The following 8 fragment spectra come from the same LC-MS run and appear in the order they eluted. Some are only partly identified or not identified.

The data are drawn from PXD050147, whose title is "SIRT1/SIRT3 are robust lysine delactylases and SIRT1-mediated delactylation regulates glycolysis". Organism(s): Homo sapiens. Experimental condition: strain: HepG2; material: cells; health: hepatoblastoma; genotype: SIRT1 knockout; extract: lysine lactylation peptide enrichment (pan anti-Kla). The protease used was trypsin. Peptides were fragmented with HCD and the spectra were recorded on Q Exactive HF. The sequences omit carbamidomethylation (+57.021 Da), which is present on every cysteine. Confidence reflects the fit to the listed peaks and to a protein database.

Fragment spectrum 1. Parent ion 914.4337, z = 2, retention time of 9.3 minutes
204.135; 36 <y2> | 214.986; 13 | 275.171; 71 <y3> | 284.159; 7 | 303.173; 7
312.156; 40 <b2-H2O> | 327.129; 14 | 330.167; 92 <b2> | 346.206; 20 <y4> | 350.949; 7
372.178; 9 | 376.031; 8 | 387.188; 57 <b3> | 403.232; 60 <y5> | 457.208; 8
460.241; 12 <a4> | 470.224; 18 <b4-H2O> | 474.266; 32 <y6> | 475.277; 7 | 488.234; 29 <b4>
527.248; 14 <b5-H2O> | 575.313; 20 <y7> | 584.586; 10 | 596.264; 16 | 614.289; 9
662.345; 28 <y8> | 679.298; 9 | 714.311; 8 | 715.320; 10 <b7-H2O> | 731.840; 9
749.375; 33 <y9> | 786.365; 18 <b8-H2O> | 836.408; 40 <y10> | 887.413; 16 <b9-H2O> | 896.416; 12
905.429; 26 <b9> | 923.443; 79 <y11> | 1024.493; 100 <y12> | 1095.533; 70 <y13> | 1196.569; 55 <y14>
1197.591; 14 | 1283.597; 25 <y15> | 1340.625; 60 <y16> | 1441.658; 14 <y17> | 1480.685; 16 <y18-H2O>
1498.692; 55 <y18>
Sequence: K[+72.0211]EGTGSTATSSSSTAGAAGK (moderate, 65%); or EK[+72.0211]GTGSTATSSSSTAGAAGK (very weak, 10%)

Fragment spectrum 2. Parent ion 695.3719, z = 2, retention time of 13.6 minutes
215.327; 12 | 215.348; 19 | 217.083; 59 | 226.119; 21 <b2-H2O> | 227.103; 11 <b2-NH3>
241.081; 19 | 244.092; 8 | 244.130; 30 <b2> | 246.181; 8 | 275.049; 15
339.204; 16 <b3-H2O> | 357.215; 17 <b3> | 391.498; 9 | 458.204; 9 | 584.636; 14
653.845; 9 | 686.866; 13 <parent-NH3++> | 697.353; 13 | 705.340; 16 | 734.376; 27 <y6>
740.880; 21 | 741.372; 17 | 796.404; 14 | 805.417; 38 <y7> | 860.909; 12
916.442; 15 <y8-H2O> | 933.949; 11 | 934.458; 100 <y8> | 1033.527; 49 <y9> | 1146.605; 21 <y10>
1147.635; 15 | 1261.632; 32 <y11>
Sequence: KDIVEASSQK[+72.0211]GR (strong, 85%)
Theoretical neutral mass: 1388.7260 Da; Cleavages seen: 6 of 11; Organism: Homo sapiens

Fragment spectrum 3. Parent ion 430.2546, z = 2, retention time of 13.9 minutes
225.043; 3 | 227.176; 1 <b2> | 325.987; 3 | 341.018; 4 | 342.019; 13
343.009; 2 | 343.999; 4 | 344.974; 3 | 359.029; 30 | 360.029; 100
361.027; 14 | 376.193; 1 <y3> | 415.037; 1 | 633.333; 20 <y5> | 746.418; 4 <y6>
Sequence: IIGK[+72.0211]NSR (weak, 40%)

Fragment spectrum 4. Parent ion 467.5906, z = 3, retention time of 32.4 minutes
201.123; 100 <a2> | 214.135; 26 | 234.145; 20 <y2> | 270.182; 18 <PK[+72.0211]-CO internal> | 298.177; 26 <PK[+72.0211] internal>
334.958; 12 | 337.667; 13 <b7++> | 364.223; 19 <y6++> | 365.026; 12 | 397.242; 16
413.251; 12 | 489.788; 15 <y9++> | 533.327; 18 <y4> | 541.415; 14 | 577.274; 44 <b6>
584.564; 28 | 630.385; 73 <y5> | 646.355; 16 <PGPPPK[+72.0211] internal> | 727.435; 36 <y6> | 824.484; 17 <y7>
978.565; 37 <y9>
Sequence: DLGHPGPPPK[+72.0211]VSK (strong, 90%)
Theoretical neutral mass: 1399.7460 Da; Cleavages seen: 6 of 12; Organism: Homo sapiens

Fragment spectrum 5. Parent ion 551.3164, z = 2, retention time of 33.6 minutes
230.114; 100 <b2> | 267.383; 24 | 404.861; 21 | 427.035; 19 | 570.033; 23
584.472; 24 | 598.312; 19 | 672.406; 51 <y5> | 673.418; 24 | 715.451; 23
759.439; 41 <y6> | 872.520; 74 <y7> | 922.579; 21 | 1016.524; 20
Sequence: TQLSPSIK[+72.0211]R (weak, 40%)

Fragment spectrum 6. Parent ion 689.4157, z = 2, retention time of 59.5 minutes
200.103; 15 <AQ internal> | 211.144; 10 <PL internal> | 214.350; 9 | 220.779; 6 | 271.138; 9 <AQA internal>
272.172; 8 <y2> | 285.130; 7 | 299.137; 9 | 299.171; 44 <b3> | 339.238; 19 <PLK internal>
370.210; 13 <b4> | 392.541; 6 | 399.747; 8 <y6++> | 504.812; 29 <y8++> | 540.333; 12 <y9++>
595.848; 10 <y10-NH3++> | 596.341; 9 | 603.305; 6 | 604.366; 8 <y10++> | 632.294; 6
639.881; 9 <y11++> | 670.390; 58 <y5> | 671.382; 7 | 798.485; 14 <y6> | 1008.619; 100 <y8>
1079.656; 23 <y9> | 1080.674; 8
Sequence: VAQAPLKPK[+72.0211]TPR (strong, 90%)
Theoretical neutral mass: 1376.8140 Da; Cleavages seen: 7 of 11; Organism: Homo sapiens

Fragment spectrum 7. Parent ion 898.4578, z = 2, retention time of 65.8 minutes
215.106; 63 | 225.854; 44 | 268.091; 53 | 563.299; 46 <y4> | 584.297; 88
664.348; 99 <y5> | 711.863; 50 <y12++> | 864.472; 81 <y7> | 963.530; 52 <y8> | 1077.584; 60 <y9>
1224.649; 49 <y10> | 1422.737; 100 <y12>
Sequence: STGGAPTFNVTVTK[+72.0211]TDK (very weak, 35%)

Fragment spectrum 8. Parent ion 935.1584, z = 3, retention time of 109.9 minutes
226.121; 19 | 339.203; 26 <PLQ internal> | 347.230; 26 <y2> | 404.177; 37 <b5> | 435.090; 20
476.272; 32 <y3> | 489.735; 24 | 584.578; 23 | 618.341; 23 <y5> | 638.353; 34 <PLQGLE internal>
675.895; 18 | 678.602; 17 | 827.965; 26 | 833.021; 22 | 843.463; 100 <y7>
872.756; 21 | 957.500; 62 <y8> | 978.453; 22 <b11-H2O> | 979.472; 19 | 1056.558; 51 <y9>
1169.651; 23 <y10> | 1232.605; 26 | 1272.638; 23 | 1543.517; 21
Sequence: SSGTASSVAFTPLQGLEIVNPQAAEK[+72.0211]K at M+1 (weak, 40%)